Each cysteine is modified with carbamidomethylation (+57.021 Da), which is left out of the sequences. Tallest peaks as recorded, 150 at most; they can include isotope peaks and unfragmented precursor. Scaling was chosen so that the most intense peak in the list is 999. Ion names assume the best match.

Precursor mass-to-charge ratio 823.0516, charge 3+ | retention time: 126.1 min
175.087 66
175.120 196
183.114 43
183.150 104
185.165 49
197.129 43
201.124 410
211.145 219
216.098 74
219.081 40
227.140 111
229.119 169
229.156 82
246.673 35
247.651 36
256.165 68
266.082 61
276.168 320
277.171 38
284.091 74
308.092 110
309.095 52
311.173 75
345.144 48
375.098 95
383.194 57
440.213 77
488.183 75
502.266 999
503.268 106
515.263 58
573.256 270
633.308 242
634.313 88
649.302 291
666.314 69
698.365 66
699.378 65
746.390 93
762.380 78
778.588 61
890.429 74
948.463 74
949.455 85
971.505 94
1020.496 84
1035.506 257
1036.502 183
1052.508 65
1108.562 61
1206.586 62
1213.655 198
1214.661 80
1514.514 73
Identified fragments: {"175.12": "y1 +R", "276.17": "y2 +T", "502.27": "y4 +PE", "649.30": "y5 +M(+15.99)", "762.38": "y6 +L", "948.46": "y7 +W", "1035.51": "y8 +S", "229.12": "b2 +DI", "573.26": "b5 +TNE", "971.51": "y8-CH4SO", "201.12": "a2", "216.10": "int TN", "345.14": "int TNE", "277.17": "y2 13C", "503.27": "y4 13C", "1036.50": "y8 13C"}
ID: DITNEIELNM(+15.99)GWSWLM(+15.99)PETR (high)
Calculated mass: 2466.1195 Da
Bond coverage: 9 of 19
Protein match: Putative vitellogenin-1 (A0A4D5RFE2)
Protein's organism: Ixodes scapularis
Observed mass: 2466.133 Da
Order not fixed by the main ion series: D1-I2, T3-E5, I6-W12, P17-E18

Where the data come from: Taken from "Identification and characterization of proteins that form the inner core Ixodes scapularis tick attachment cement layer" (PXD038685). Species in the dataset: Ixodes scapularis and Oryctolagus cuniculus. The study identifies proteins forming the inner core layer of Ixodes scapularis attachment cement, aiming to find targets whose disruption would prevent tick feeding. Cement was isolated by laser-capture microdissection from cryosections of rabbit skin biopsies at sites where adult female ticks had been attached for 6 h or 24 h, and proteins were identified by LC-MS/MS, with unfed tick mouthparts used for comparison. Recorded for this sample: extract: urea protein extract, trypsin digest. The sample was digested using trypsin. The experiment used Q Exactive HF as its mass spectrometer.